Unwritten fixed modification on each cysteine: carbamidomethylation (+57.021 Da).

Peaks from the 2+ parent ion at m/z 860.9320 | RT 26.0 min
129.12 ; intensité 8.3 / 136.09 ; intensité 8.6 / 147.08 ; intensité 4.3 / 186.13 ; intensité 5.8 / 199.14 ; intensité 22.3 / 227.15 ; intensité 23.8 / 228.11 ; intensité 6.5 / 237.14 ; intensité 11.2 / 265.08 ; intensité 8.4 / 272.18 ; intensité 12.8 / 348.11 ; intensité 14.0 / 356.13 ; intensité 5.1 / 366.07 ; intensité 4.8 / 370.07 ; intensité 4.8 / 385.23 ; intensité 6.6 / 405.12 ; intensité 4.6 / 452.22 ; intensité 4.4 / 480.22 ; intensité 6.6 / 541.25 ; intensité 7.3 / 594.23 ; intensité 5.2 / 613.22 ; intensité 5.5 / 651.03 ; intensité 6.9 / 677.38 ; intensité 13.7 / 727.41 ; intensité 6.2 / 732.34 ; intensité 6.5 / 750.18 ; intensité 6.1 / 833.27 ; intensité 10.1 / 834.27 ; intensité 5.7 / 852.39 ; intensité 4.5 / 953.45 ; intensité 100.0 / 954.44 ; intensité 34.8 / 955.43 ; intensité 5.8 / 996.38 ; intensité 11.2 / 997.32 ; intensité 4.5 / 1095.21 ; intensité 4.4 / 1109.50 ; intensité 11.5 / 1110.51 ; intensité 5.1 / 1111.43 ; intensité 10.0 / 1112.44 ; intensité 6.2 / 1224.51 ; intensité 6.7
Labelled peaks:
m/z 953.45: y9
m/z 954.44: y9 isotope
m/z 348.11: b3-H2O
m/z 272.18: y2
m/z 1109.50: y11
m/z 237.14: a2
m/z 136.09: imm(Y)
m/z 265.08: b2
m/z 541.25: y5
m/z 1224.51: y12
m/z 385.23: y3
m/z 727.41: y7
m/z 750.18: b7-H2O
m/z 594.23: b5-H2O
m/z 1110.51: y11 isotope
m/z 366.07: b3
Rank 1: TYTMDGVPESVGVIPR
Confidence in the match: 99%
Molecular formula: C75H121N19O25S | Theoretical neutral mass: 1719.8502 Da | Precursor error: -0.4 ppm | Backbone bonds with an ion: 9 of 15 | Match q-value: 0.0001 | Protein match: Protein claret segregational (ncd, P20480) | Location: 441-456 | Taxon: Drosophila melanogaster | Neutral mass: 1719.849 Da | Residues the ladder does not order: T1-Y2, G6-V7, P8-E9, S10-V11, G12-V13, P15-R16

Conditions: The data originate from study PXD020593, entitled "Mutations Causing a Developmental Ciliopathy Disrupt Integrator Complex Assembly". Species listed for the study: Drosophila melanogaster and Homo sapiens. Sample conditions: strain: S2. The protease here was trypsin. The mass spectrometer was Orbitrap Fusion. MS2 resolution: low (0.5 m/z tolerance).